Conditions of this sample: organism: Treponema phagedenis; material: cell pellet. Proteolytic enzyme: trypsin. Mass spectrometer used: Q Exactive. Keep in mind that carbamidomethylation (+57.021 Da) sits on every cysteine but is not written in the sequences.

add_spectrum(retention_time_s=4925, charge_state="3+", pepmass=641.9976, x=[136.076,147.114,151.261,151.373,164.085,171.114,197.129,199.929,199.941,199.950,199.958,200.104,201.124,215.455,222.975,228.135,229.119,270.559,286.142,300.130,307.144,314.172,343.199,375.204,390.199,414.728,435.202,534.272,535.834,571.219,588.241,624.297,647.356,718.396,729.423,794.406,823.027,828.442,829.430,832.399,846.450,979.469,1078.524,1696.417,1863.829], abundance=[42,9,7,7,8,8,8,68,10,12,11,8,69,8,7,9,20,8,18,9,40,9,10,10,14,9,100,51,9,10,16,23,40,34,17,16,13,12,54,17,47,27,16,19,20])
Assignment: FSANNAVQFVQALVGACK
Reliability: almost certain, 99%
Elemental formula: C85H134N24O25S | Mass error: +1.9 ppm | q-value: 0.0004
Explained peaks: [(147.11, "y1"), (171.11, "int AV"), (200.10, "int QA"), (228.14, "int VQ"), (300.13, "int ANN"), (307.14, "y2"), (375.20, "int VQF"), (435.20, "y4"), (534.27, "y5"), (588.24, "b6-NH3"), (647.36, "y6"), (718.40, "y7"), (829.43, "y8-NH3"), (832.40, "b8"), (846.45, "y8"), (979.47, "b9"), (1078.52, "b10")]